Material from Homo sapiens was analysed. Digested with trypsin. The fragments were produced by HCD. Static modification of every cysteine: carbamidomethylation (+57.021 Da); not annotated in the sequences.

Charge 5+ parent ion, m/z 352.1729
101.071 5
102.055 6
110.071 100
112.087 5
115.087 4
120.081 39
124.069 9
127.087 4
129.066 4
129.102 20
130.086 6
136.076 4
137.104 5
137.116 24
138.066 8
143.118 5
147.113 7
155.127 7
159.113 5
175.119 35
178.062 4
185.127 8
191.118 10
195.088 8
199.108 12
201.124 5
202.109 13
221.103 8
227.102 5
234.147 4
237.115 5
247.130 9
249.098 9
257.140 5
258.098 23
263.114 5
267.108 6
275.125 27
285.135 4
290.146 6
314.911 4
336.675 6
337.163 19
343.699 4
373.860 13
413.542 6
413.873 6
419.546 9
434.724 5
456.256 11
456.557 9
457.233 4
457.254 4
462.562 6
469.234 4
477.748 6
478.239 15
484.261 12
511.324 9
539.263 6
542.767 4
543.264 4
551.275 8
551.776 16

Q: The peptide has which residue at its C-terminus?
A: Arginine (R)

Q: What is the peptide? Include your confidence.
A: HHPEHFSGRPREDR
ID confidence: confident, 98%
Runners-up: nothing close

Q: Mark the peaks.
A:
175.119 → y1
290.146 → y2
336.675 → y5++
373.860 → y9+++
419.546 → y10+++
462.562 → y11+++
275.125 → b2
138.066 → b2++
434.724 → y7-NH3++
477.748 → y8-H2O++
478.239 → y8-NH3++
551.275 → y9-H2O++
551.776 → y9-NH3++
247.130 → a2
199.108 → PE-CO internal
227.102 → PE internal
249.098 → EH-H2O internal
257.140 → HF-CO internal
267.108 → EH internal
285.135 → HF internal
102.055 → Imm-E
110.071 → Imm-H
112.087 → Imm-R-NH3
120.081 → Imm-F

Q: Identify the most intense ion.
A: Peak m/z 110.071 -> Imm-H: the immonium ion of histidine.

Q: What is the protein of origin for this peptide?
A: Fibronectin (FN1, P02751), residues 1483 to 1496.

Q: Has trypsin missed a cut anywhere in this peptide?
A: Yes, 1; the enzyme did not cut after R11.